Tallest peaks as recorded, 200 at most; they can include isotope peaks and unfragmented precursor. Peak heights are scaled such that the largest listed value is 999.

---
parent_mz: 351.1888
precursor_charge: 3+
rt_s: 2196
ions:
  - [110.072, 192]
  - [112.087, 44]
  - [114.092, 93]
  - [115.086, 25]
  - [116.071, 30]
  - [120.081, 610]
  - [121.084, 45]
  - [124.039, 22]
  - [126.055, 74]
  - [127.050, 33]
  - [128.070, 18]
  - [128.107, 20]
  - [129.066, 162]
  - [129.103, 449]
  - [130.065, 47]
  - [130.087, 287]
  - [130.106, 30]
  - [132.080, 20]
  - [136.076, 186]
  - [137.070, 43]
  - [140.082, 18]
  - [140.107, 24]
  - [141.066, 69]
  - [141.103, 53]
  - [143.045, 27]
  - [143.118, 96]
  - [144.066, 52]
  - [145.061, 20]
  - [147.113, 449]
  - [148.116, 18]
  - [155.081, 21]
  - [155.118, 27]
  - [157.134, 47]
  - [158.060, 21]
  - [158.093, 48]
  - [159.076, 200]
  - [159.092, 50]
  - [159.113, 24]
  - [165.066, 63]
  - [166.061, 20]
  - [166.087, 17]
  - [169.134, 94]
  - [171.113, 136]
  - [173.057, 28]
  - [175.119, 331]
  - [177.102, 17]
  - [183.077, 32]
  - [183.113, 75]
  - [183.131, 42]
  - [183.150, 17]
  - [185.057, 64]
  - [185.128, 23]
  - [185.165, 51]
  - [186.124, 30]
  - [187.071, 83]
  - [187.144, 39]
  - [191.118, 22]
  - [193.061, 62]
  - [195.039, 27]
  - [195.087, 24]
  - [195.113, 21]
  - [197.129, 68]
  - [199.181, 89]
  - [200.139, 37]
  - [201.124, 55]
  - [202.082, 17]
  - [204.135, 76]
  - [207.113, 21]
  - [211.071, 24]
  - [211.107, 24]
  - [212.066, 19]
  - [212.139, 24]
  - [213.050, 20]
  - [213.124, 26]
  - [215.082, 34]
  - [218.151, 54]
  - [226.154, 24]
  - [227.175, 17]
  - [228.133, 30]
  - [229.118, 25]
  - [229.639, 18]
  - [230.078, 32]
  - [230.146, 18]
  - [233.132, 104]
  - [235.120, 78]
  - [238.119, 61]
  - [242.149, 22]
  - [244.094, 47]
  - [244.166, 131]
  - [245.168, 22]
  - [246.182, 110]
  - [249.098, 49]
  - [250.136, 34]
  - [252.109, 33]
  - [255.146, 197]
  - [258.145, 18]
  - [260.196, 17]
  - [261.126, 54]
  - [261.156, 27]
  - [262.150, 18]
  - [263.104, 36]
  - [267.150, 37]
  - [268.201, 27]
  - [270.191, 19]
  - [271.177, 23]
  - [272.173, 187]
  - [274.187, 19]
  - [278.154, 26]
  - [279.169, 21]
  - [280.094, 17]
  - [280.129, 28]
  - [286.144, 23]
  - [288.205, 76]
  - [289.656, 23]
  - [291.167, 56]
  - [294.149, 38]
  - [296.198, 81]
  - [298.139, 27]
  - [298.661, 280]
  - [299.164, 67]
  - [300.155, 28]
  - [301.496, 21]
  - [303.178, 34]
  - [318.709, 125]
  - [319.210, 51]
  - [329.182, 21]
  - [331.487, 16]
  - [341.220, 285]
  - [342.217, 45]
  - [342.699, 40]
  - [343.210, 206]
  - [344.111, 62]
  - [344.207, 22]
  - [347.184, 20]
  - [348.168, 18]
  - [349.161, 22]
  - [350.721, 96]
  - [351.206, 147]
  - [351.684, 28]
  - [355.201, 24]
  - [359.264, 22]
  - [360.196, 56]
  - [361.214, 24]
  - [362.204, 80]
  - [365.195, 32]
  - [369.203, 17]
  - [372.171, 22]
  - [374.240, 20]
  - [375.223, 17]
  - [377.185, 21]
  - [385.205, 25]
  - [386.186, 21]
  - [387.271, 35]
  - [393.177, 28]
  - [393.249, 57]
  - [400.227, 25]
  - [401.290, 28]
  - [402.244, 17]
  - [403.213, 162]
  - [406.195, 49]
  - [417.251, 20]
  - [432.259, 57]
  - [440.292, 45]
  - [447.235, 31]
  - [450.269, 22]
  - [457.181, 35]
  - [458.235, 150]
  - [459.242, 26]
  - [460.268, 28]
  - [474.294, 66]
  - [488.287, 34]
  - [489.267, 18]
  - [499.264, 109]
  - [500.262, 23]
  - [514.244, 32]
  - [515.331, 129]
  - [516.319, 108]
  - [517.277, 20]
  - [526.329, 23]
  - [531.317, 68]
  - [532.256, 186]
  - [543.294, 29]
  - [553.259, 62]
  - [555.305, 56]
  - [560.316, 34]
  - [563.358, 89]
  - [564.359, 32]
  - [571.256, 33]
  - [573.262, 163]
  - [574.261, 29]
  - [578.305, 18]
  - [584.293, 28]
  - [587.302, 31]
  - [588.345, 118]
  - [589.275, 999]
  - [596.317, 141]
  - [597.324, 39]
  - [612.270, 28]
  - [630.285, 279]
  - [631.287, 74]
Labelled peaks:
  147.113 y1
  362.204 y3
  499.264 y4
  250.136 y4²⁺
  596.317 y5
  298.661 y5²⁺
  355.201 y6²⁺
  230.078 b2
  129.103 y1-H2O
  130.087 y1-NH3
  116.071 y2-NH3²⁺
  578.305 y5-H2O
  289.656 y5-H2O²⁺
  212.066 b2-H2O
  213.050 b2-NH3
  202.082 a2
  110.072 imm. H
  130.106 y1-H2O+i
  148.116 y1+i
  299.164 y5²⁺+i
  597.324 y5+i
Leading candidate: DNLLPHNTK
Confidence: 75%
Runners-up: none of these (prob. 25%)
Measured neutral mass: 1050.545 Da

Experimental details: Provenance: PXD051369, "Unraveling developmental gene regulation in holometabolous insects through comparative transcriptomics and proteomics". Source organism: Bombyx mori. The sample: material: whole animal; time: pupa, day 3 post-pupation; stage: pupa. Digestion was done with trypsin. The instrument in this experiment was Orbitrap Exploris 480; ions were fragmented by HCD.